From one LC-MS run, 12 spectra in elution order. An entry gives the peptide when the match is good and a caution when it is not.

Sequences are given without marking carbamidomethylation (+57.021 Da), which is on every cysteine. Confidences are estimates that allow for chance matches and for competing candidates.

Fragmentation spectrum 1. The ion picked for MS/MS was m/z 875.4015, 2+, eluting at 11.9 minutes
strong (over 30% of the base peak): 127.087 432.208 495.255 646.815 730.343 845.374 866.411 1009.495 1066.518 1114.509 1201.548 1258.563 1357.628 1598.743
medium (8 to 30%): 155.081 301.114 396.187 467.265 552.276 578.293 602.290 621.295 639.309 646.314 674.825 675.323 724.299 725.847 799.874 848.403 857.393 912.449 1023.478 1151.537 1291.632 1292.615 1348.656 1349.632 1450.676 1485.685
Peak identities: b3 301.114, y4 432.208, y14^2 646.314, y15^2 674.825, b8-NH3 724.299, prec-H2O^2 866.411, y10 912.449, y11 1009.495, y12 1066.518, y14 1291.632, y15 1348.656
Leading candidate: NGETGPQGPPGPTGAP[Oxidation]GDK [0.40]

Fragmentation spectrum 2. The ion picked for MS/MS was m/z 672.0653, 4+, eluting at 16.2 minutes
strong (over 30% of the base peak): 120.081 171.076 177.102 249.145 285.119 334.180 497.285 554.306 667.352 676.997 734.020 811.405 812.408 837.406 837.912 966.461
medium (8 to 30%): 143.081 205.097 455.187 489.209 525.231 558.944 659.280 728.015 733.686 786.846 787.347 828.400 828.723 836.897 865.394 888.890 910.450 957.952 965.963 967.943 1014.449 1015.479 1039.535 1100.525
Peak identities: immonium F 120.081, int(AA) 143.081, int(P[Oxidation]G) 171.076, a2 177.102, b2 205.097, y5^2 249.145, int(P[Oxidation]GN) 285.119, y7^2 334.180, int(P[Oxidation]GNP[Oxidation]G) 455.187, b5 489.209, y5 497.285, int(P[Oxidation]GPP[Oxidation]GS) 525.231, y6 554.306, b7 659.280, y7 667.352, y9 811.405, y19-NH3^2 828.400
Leading candidate: GFP[Oxidation]GNP[Oxidation]GPP[Oxidation]GSP[Oxidation]GAAGHQGAVGSP[Oxidation]GPAGPR [0.35]

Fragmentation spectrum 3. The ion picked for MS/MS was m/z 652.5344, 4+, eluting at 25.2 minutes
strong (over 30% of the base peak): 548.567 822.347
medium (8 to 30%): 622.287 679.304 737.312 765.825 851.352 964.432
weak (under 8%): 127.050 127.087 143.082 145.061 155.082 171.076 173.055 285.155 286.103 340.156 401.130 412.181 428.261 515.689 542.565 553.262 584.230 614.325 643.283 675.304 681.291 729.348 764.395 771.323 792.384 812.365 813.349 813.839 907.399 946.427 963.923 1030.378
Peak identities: int(GP-CO) 127.087, int(P[Oxidation]G-CO) 143.082, a2 145.061, int(GP) 155.082, int(P[Oxidation]G) 171.076, b2 173.055, b3 286.103, int(P[Oxidation]GDD) 401.130, int(P[Oxidation]GPSG) 412.181, y4 428.261, y16^3 548.567, b7 584.230, y6 614.325, y12^2 622.287, y20^3 675.304, y7 729.348, y14^2 737.312, y15^2 765.825, y25^3 812.365, y16-H2O^2 813.349, y16-NH3^2 813.839, y16^2 822.347, b10 851.352, y18^2 907.399, b11-H2O 946.427, y19^2 963.923, b11 964.432
Leading candidate: GDP[Oxidation]GPSGPP[Oxidation]GLP[Oxidation]GDDGERGDDGEVGPR [0.75]

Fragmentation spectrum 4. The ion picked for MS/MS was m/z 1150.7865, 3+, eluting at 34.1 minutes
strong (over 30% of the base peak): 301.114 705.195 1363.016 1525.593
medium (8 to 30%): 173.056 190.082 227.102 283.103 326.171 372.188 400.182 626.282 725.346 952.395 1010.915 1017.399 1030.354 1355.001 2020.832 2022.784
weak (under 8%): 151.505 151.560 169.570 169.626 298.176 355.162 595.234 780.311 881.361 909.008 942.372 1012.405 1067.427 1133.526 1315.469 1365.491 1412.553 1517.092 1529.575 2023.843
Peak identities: b2 173.056, int(PE) 227.102, b3-H2O 283.103, b3 301.114, int(VPE) 326.171, a4 372.188, b4 400.182, y4 595.234, b6 626.282, int(PGCDCD) 705.195, b7 725.346, y6 780.311, y7 881.361, y8 952.395, y18^2 1010.915, y9 1067.427, y24^2 1363.016, y25^2 1412.553, y27-NH3^2 1517.092, y27^2 1525.593, y13 1529.575, y18 2020.832
Leading candidate: DGQVPEVPGCDCDPHGSISSQCDATGQCQCK as its M+1 isotope [0.90]
Modifications: only the fixed ones; Monoisotopic mass: 3448.3483 Da

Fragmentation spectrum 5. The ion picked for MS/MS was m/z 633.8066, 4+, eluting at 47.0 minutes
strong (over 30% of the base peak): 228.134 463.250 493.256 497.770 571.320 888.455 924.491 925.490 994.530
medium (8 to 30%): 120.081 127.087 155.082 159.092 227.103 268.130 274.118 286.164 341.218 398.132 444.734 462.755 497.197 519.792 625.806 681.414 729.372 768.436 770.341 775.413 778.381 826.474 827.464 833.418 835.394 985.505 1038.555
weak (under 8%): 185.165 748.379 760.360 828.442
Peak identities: immonium F 120.081, int(GAV) 228.134, int(GPP[Oxidation]) 268.130, y7^2 286.164, b5-NH3 398.132, y10^2 444.734, y11^2 493.256, b6-NH3 497.197, y7 571.320, y17^2 748.379, b10 770.341, y9 775.413, y19^2 833.418, y10 888.455, y11 985.505
Leading candidate: GNDGAVGAAGPP[Oxidation]GPTGPTGPP[Oxidation]GFPGAAGAK [0.35]

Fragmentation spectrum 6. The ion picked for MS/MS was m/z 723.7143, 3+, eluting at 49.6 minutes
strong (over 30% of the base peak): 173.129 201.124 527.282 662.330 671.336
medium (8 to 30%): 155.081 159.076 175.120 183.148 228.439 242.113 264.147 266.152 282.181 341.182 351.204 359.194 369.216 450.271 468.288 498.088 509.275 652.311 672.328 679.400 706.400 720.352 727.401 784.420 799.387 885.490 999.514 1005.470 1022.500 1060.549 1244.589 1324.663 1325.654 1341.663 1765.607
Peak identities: int(PG) 155.081, int(GT) 159.076, a2 173.129, b2 201.124, int(PGS) 242.113, y5^2 264.147, int(PIA) 282.181, b4-H2O 341.182, int(VPGP) 351.204, b4 359.194, int(GTPI) 369.216, y5-H2O 509.275, y5 527.282, y14-H2O^2 662.330, y14^2 671.336, b8 727.401, y8 784.420, y10 999.514, y14 1341.663
Leading candidate: TVGTPIASVPGSTNTGTVPGPEK as its M+2 isotope [0.90]
Modifications: none; Monoisotopic mass: 2166.1168 Da

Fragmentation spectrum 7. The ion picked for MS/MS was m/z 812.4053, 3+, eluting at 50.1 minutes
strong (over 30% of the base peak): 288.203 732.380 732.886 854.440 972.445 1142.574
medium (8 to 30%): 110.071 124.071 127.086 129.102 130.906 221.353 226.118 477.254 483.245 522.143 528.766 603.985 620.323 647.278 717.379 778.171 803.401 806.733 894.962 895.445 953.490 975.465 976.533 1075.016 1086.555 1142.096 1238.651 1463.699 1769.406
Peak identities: immonium H 110.071, int(PQ) 226.118, y2 288.203, y8^2 477.254, b5 647.278, y6 717.379, y13^2 732.380, y13^2 iso1 732.886, prec-NH3^3 806.733, y7 854.440, y16^2 894.962, b8 972.445, y11 1238.651
Leading candidate: KQCETPLDPQN[Deamidated]GIVHVNTDIR [0.85]
Modifications: deamidation on N11; Monoisotopic mass: 2434.1911 Da; Precursor error: +1.2 ppm

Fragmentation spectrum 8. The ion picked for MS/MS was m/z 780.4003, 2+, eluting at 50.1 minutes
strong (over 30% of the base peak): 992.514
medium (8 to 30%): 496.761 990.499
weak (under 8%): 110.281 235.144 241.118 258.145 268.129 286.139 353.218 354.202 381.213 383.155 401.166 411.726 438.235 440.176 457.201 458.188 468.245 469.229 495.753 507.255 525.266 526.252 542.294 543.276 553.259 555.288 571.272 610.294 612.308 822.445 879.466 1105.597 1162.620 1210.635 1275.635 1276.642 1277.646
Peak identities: a2 235.144, y12 1210.635
Leading candidate: YVSPDAEVIGVEGPK [0.60]

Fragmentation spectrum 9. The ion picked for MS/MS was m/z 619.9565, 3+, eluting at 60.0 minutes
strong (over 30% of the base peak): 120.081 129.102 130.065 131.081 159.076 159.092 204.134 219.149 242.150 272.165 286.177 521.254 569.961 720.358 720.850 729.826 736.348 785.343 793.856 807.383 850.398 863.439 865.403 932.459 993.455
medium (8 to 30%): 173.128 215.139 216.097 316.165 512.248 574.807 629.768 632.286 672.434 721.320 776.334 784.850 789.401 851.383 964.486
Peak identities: y1-H2O 129.102, a2 131.081, b2 159.076, immonium W 159.092, y2 204.134, int(QS) 216.097, int(LQ) 242.150, y5 521.254, y11^2 629.768, y6-NH3 632.286, y13-NH3^2 721.320, y13^2 729.826, y7 736.348, y14-H2O^2 784.850, y14-NH3^2 785.343, y14^2 793.856, y8 807.383, y15^2 850.398, b8 865.403, y9 993.455
Leading candidate: SALQSINEWASQTTDGK + a sodium ion in place of a proton (+21.982 Da) (site open) [0.90]

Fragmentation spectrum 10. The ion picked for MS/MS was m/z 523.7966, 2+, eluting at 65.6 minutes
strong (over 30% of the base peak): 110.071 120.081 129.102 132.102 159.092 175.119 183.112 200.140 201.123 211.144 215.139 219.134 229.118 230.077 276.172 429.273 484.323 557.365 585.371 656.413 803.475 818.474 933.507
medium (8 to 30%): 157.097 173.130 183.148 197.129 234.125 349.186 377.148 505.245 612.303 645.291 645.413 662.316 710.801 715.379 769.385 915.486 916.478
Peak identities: immonium F 120.081, y1 132.102, a2 201.123, y2 219.134, b2 229.118, b6-H2O^2 349.186, int(DNF) 377.148, y4 429.273, y5 557.365, b6 715.379, y7 818.474, b8 915.486, y8-NH3 916.478, y8 933.507
Leading candidate: IDNFKPLSL [0.99]
Modifications: none; Monoisotopic mass: 1045.5808 Da; Precursor error: -2.1 ppm

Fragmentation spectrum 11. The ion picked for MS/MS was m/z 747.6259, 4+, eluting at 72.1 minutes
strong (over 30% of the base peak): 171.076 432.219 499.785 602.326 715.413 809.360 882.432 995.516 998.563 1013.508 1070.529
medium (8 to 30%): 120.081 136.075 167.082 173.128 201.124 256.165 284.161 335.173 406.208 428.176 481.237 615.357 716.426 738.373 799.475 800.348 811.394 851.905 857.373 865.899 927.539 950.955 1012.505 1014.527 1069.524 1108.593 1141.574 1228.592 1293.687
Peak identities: int(P[Oxidation]GI) 284.161, b5 428.176, y4 432.219, y10^2 499.785, y6 602.326, y7 715.413, b9 800.348, b10 857.373, y10 998.563, y12-H2O 1108.593
Leading candidate: GPSGEP[Oxidation]GTTGPP[Oxidation]GTAGPQGLLGAP[Oxidation]GILGLP[Oxidation]GSR [0.35]

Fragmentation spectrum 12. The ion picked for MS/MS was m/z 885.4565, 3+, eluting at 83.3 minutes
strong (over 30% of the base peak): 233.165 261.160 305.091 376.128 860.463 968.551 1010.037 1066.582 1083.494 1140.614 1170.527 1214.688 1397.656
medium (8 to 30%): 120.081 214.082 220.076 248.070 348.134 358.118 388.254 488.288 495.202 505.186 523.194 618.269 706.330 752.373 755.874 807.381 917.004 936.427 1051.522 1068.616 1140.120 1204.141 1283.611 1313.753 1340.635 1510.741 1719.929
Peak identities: immonium F 120.081, a2 220.076, int(FL-CO) 233.165, b2 248.070, int(FL) 261.160, b3 305.091, a4 348.134, b4-H2O 358.118, b4 376.128, y4 388.254, a5 495.202, b5-H2O 505.186, b5 523.194, b6-H2O 618.269, y16^2 860.463, y17^2 917.004, y9 968.551, y19^2 1010.037, y20^2 1066.582, y21^2 1140.120, y21^2 iso1 1140.614, y23^2 1204.141, y11 1214.688, y12 1313.753, y16 1719.929
Leading candidate: SCGAFLGELPN[Deamidated]GHVFVPQNLQLGAK [0.85]
Modifications: deamidation on N11; Monoisotopic mass: 2653.3323 Da; Precursor error: +5.8 ppm

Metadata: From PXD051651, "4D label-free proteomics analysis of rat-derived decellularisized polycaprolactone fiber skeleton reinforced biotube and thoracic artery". Sample from Rattus norvegicus. The study profiles the proteins in two decellularized rat-derived scaffolds to judge their capacity to induce vascular regeneration as vascular grafts. It compares a decellularized polycaprolactone fiber skeleton reinforced biotube with decellularized thoracic artery using label-free proteomics. Recorded for this sample: material: decellularized polycaprolactone fiber reinforced biotube. For digestion, trypsin was used. Recorded with HCD fragmentation (instrument: Orbitrap Fusion).